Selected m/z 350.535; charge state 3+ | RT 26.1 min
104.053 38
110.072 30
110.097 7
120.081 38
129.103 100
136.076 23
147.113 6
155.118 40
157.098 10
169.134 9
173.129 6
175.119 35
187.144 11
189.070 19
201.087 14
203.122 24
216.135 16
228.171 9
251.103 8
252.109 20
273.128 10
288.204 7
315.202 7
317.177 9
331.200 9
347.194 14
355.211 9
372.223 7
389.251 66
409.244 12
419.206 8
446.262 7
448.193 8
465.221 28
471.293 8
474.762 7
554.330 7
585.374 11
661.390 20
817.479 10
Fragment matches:
- 175.119: y1
- 288.204: y2
- 389.251: y3
- 585.374: y5
- 465.221: b4
- 372.223: y3-NH3
- 471.293: y4-NH3
- 448.193: b4-NH3
- 273.128: b5-NH3(2+)
- 110.072: imm(H)
Proposed sequence: VNHNPVTLR 99%
Calculated mass: 1048.5778 Da
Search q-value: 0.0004
Order not fixed by the main ion series: V1-N4, P5-V6

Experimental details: Proteins were cut into peptides with trypsin. Data were collected with HCD fragmentation on Q Exactive.